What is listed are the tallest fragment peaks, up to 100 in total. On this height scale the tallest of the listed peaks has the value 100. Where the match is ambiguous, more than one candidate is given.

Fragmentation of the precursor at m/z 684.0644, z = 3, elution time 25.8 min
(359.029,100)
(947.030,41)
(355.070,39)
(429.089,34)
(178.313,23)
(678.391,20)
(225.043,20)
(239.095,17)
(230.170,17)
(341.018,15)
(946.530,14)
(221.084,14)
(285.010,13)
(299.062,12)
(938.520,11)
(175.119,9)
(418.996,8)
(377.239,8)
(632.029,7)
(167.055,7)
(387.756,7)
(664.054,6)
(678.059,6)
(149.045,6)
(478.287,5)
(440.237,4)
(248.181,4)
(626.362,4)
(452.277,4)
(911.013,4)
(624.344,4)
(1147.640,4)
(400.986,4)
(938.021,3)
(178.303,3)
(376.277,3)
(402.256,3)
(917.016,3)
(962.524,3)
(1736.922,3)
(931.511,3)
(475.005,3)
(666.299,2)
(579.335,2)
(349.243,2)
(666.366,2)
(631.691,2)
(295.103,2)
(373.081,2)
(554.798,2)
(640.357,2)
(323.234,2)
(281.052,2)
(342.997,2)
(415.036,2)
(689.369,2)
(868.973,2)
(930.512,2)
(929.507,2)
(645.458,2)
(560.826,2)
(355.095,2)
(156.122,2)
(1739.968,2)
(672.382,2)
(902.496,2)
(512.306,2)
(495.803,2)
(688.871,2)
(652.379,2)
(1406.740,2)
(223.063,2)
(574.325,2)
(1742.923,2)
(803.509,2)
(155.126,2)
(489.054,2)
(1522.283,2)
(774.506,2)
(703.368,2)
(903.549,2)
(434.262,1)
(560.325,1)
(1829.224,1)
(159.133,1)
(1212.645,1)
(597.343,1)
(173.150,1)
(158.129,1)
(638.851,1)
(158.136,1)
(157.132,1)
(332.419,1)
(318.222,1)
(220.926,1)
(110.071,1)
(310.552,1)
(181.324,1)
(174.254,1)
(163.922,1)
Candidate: [+229.1629]-SK[+229.1629]ESQEEEIK[+229.1629]R
Confidence: strong, 90%
Mods: a TMT 6/10/11-plex tag on the N-terminus, a TMT 6/10/11-plex tag on K2 and a TMT 6/10/11-plex tag on K10
Chemical formula: C79[13C]12H155N20[15N]3O29
Monoisotopic mass: 2049.1675 Da
Matched intensity: 16%
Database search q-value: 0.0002
Labelled peaks: 175.119 [y1], 230.170 [cleaved tag], 323.234 [y3^2], 387.756 [y4^2], 402.256 [b3^2], 452.277 [y5^2], 574.325 [b6^2], 624.344 [y8^2], 638.851 [b7^2], 645.458 [y3], 678.059 [precursor-18^3], 678.391 [precursor-17^3], 688.871 [y9^2], 689.369 [y9^2 iso1], 703.368 [b8^2], 774.506 [y4], 803.509 [b3], 903.549 [y5], 938.520 [b10^2], 1147.640 [b6]

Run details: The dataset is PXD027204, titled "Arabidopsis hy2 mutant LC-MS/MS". Source species: Arabidopsis thaliana. The study asks how the phytochromobilin synthase gene HY2 takes part in the salt stress response of Arabidopsis. Seedlings of wild type (Col-4) and the hy2 mutant were treated with 200 mM NaCl or water (mock) for 5 h. Proteins were compared by TMT6-labelled quantitative proteomics with peptide pre-fractionation. Proteolytic enzyme: trypsin. Recorded with HCD fragmentation (instrument: Orbitrap Fusion Lumos).